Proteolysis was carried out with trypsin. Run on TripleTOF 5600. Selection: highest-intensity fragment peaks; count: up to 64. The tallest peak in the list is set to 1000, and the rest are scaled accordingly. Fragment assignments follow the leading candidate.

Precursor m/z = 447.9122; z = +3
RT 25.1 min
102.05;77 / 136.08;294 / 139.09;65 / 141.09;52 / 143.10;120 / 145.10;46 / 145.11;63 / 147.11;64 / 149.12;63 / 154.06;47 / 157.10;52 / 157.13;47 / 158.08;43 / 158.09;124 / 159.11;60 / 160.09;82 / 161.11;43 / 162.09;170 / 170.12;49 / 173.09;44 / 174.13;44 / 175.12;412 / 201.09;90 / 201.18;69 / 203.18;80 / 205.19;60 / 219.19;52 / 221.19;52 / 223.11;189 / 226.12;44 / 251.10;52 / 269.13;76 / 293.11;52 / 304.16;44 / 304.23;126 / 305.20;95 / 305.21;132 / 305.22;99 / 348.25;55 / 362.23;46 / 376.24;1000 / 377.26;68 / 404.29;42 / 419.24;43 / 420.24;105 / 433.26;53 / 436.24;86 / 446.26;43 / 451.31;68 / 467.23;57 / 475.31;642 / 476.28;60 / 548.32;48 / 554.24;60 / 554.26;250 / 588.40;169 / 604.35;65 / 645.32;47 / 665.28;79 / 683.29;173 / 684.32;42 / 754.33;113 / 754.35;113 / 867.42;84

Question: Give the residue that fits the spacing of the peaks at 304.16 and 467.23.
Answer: The spacing of 163.07 matches tyrosine (Y), whose residue mass is 163.06.

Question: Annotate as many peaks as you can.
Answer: 102.05 (imm(E)); 136.08 (imm(Y)); 158.09 (y1-NH3); 173.09 (int. AE-CO); 175.12 (y1); 201.09 (int. AE); 223.11 (int. SY-CO); 251.10 (int. SY); 293.11 (int. YE); 304.16 (y2); 305.21 (tag ion); 376.24 (b1); 467.23 (y3); 475.31 (b2); 554.26 (y4); 588.40 (b3); 665.28 (y5-H2O); 683.29 (y5); 754.35 (y6); 867.42 (y7)

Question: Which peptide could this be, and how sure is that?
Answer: [+304.2054]-AVLAESYER
ID confidence: almost certain, 99%
Close rivals: none found

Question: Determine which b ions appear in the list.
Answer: b1, b2 and b3.

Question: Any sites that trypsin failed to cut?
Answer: It has none.

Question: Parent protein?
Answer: Iron-responsive element-binding protein 1 (ACO1, A0ABI7X6T6), residues 827 to 835.

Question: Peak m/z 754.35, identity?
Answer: The peak at m/z 754.35 is the ion y6, which here means the last 6 residues (AESYER), charge 1+.